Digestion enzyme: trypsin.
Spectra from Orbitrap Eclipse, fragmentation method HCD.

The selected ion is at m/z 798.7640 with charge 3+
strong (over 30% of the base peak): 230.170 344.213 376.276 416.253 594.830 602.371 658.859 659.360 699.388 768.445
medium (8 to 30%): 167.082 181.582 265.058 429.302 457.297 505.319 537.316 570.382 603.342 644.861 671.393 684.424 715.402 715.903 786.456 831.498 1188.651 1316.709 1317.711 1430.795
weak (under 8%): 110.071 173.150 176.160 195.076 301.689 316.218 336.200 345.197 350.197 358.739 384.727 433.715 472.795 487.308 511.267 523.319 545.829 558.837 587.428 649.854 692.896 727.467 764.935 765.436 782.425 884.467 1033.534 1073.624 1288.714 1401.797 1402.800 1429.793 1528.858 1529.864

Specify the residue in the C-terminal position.
K, lysine.

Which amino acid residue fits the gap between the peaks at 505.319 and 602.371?
The gap equals 97.052 and corresponds to proline (P), which has a residue mass of 97.053.

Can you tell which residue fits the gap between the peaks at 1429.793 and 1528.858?
The observed gap, 99.065, agrees with the residue mass of valine (V), 99.068.

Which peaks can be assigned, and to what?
{"whole tag": 230.17, "PS[Phospho] internal": 265.06, "y3++": 301.69, "y4-H3PO4++": 336.20, "b2++": 358.74, "y1+": 376.28, "y5-H3PO4++": 384.73, "b3++": 416.25, "y5++": 433.72, "b4++": 472.80, "y2-H2O+": 487.31, "y2+": 505.32, "b5++": 537.32, "b1+": 587.43, "b6++": 594.83, "y3+": 602.37, "b7-H2O++": 649.85, "b7++": 658.86, "b7++ iso1": 659.36, "y4-H3PO4+": 671.39, "b8++": 715.40, "b8++ iso1": 715.90, "b9++": 764.94, "b9++ iso1": 765.44, "y5-H3PO4+": 768.45, "b3+": 831.50, "b5+": 1073.62, "b6+": 1188.65, "a7+": 1288.71, "b7+": 1316.71, "b7+ iso1": 1317.71, "a8+": 1401.80, "a8+ iso1": 1402.80, "b8+": 1429.79, "b8+ iso1": 1430.80, "b9+": 1528.86, "b9+ iso1": 1529.86}

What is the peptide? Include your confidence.
1) [TMT6plex]-K[TMT6plex]EDLEDQIVPS[Phospho]PEK[TMT6plex], probability 0.99

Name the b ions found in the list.
b1, b2, b3, b4, b5, b6, b7, b8 and b9.

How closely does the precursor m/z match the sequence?
Calc. m/z 798.7639, error +0.1 ppm.